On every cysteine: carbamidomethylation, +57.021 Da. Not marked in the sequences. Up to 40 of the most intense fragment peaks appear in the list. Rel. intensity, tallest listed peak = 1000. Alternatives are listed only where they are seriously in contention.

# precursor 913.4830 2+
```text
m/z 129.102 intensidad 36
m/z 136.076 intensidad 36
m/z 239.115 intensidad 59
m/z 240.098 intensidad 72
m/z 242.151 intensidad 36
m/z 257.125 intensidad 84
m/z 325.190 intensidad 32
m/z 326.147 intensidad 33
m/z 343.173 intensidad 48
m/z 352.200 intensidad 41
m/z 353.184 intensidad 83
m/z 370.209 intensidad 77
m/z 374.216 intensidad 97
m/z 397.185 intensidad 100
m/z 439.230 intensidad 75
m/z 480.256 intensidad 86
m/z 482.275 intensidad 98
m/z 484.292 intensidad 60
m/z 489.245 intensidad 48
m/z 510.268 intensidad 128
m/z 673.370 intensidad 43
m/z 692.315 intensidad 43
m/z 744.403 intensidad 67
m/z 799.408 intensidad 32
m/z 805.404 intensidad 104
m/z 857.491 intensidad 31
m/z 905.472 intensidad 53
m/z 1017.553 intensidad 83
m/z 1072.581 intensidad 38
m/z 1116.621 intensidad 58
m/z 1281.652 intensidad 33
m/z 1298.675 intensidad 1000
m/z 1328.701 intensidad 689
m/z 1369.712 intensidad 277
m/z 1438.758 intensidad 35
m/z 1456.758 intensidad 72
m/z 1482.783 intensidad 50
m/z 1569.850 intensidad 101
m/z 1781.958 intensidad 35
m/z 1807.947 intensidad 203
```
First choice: QQLQPDVLVICNATAR (prob. 90%)
Formula: C77H132N24O25S | Precursor mass error: -0.1 ppm | Share of listed intensity explained: 40% | Bond coverage: 7 of 15 | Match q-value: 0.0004 | Neutral mass: 1824.951 Da | Order not fixed by the main ion series: P5-D6, L8-V9, C11-R16
Marked peaks:
- 239.115: b2-H2O
- 240.098: b2-NH3
- 257.125: b2
- 352.200: b3-H2O
- 353.184: b3-NH3
- 370.209: b3
- 480.256: b4-H2O
- 692.315: y6
- 805.404: y7
- 905.472: b8-NH3
- 1017.553: y9
- 1116.621: y10
- 1328.701: y12
- 1438.758: y13-H2O
- 1456.758: y13
- 1569.850: y14

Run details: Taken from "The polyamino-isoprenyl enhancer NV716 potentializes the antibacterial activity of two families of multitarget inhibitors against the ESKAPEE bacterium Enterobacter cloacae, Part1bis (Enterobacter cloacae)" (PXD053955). The origin of the sample is Enterobacter cloacae. Sample conditions: strain: ATCC 23355; material: cell lysate; extract: streptavidin enrichment of click-labelled proteins. Peptides were generated by digestion with trypsin. Data were collected on Q Exactive Plus. Where isotope peaks gave a fragment's charge, it was converted to its singly charged m/z.